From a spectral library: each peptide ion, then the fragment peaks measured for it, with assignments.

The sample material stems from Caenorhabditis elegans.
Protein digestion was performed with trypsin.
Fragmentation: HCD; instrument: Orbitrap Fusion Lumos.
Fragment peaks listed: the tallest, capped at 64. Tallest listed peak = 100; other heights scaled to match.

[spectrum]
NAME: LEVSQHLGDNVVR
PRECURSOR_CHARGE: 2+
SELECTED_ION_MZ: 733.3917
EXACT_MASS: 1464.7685
Ion m/z	intensity	ion
129.102	7
136.076	19
175.119	28	y1
178.244	16
197.128	9
215.140	24	a2
216.098	11	internal SQ
223.107	8
226.157	6
228.136	9
240.135	6
243.135	63	b2
274.189	7	y2
297.158	8	internal VSQ-H2O
315.167	7	internal VSQ
342.204	13	b3
378.208	13	y7-NH3^2+
429.233	9	b4
455.252	30	y8^2+
460.284	7
487.302	43	y4
510.275	6	y9-H2O^2+
510.765	9	y9-NH3^2+
561.341	9
562.797	42	y10^2+
567.786	8
568.295	7
602.333	6	y5
603.326	9	y11-H2O^2+
612.332	46	y11^2+
645.828	7
646.330	16
659.351	100	y6
666.355	18
667.852	13	y12-H2O^2+
669.348	7
676.337	6	b6-H2O
676.856	15	y12^2+
694.356	27	b6
715.375	10
724.381	9	precursor-H2O^2+
724.886	11	precursor-NH3^2+
755.416	25	y7-NH3
772.436	76	y7
777.417	6
807.435	16	b7
871.444	9
909.495	95	y8
935.447	10
963.449	7
997.628	9
998.618	10
1033.509	12
1034.521	14
1037.556	18	y9
1040.565	6
1093.528	7	b10
1124.585	57	y10
1134.554	16
1135.555	23
1193.555	9
1223.659	25	y11
1290.659	9
1291.658	33	b12
Probability: 0.99